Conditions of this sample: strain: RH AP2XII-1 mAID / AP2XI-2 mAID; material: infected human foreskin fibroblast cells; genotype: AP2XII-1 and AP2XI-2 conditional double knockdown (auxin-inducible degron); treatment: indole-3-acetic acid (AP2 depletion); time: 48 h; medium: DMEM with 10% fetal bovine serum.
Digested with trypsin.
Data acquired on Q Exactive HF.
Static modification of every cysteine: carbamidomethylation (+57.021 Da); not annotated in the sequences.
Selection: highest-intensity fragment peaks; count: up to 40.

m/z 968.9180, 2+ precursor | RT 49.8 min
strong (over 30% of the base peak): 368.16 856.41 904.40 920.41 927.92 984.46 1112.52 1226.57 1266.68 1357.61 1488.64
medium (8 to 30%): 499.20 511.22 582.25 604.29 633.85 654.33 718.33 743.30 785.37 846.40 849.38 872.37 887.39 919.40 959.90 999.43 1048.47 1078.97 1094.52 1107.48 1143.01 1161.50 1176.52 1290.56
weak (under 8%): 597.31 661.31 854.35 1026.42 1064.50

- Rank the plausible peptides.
  QQQMMNQQAMGGPQGM[+15.9949]R
ID confidence: 0.99

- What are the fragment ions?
  368.16	b3-NH3
499.20	b4-NH3
597.31	y6-CH4SO
604.29	y5
654.33	y7-CH4SO
661.31	y6
718.33	y7
743.30	b6-H2O
785.37	y8-CH4SO
849.38	y8
856.41	y9-CH4SO
920.41	y9
959.90	prec-H2O++
984.46	y10-CH4SO
999.43	b8-H2O
1048.47	y10
1176.52	y11
1226.57	y12-CH4SO
1290.56	y12
1357.61	y13-CH4SO